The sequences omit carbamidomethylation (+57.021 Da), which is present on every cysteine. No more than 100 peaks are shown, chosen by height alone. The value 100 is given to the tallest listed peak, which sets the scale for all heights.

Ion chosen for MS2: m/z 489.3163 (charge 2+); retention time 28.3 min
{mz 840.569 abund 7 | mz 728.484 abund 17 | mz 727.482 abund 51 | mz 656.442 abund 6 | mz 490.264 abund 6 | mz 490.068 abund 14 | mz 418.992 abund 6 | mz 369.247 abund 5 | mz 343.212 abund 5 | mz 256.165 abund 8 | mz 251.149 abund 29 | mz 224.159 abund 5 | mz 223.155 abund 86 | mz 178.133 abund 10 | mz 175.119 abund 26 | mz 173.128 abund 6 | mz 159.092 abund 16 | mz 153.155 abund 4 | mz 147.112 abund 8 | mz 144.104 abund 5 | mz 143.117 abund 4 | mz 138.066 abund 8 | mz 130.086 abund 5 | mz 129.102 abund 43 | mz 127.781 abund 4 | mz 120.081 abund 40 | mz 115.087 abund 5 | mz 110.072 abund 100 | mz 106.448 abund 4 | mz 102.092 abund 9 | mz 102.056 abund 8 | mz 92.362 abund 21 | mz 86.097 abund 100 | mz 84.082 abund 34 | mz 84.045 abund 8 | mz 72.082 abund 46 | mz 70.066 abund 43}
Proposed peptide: HIAALILAR
Confidence: firm
Molecular formula: C45H80N14O10 | Theoretical neutral mass: 976.6182 Da | Precursor error: -0.1 ppm | Explained intensity: 55% | Backbone bonds with an ion: 4 of 8 | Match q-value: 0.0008 | Precursor neutral mass: 976.618 Da
Marked peaks:
86.10	Imm-L/I
110.07	Imm-H
175.12	y1+
223.16	a2+
224.16	a2+ iso1
251.15	b2+
256.17	int(IAA)
369.25	int(IAAL)
656.44	y6+
727.48	y7+
728.48	y7+ iso1
840.57	y8+

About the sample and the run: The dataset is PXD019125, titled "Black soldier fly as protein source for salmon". Organism: Salmo salar. Sample details: material: skin mucus; time: 7 weeks of feeding. For digestion, trypsin was used. Tandem mass spectra were obtained on Q Exactive by means of HCD fragmentation.